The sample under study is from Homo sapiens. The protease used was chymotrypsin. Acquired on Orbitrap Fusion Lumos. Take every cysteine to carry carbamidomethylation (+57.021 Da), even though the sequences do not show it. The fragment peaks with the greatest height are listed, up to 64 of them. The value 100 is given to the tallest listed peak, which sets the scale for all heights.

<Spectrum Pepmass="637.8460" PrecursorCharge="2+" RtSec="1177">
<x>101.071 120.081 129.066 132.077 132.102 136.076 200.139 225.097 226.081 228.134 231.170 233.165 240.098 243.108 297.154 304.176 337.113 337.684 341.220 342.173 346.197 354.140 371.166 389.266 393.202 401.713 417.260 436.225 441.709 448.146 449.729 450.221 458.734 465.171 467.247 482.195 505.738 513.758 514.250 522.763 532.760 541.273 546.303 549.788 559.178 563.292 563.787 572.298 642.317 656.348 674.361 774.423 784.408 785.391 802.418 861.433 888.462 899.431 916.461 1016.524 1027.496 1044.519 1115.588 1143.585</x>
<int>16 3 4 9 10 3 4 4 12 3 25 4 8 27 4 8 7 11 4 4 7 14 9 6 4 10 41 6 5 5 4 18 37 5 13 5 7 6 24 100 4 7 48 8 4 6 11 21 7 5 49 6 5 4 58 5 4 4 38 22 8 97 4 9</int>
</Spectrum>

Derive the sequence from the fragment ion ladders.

Neutral precursor mass: 1273.677 Da, from m/z 637.8460 at charge 2+.

b series from the N-terminal end, starting value H+ (1.007):
b2 304.176: +303.169 = possibly F + R (order not shown)
b3 417.260: +113.084 = L/I
b4 546.303: +129.043 = E
b5 674.361: +128.058 = Q
b6 802.418: +128.057 = Q
b7 916.461: +114.043 = N
b8 1044.519: +128.058 = Q
b9 1143.585: +99.066 = V
Gap from the last b ion to MH+ - H2O: 113.09 = L/I

Together the steps give (303.169 Da)LEQQNQVL, with each open stretch written as its mass. Any L could be I.

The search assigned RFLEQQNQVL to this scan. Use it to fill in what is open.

303.169 = RF (calculated 303.170)
Its calculated mass is 1273.678 Da, and the precursor gives 1273.677.

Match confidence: 99%
Ions assigned:
  101.07 imm(Q)
  120.08 imm(F)
  132.10 y1
  200.14 int. QV-CO
  228.13 int. QV
  231.17 y2
  243.11 int. QN
  304.18 b2
  337.68 b5^2
  341.22 y3-H2O
  371.17 int. QQN
  389.27 a3
  393.20 b6-NH3^2
  401.71 b6^2
  417.26 b3
  449.73 b7-H2O^2
  450.22 b7-NH3^2
  458.73 b7^2
  513.76 b8-H2O^2
  514.25 b8-NH3^2
  522.76 b8^2
  546.30 b4
  563.29 b9-H2O^2
  563.79 b9-NH3^2
  572.30 b9^2
  656.35 b5-H2O
  674.36 b5
  774.42 a6
  784.41 b6-H2O
  785.39 b6-NH3
  802.42 b6
  888.46 a7
  899.43 b7-NH3
  916.46 b7
  1016.52 a8
  1027.50 b8-NH3
  1044.52 b8
  1115.59 a9
  1143.59 b9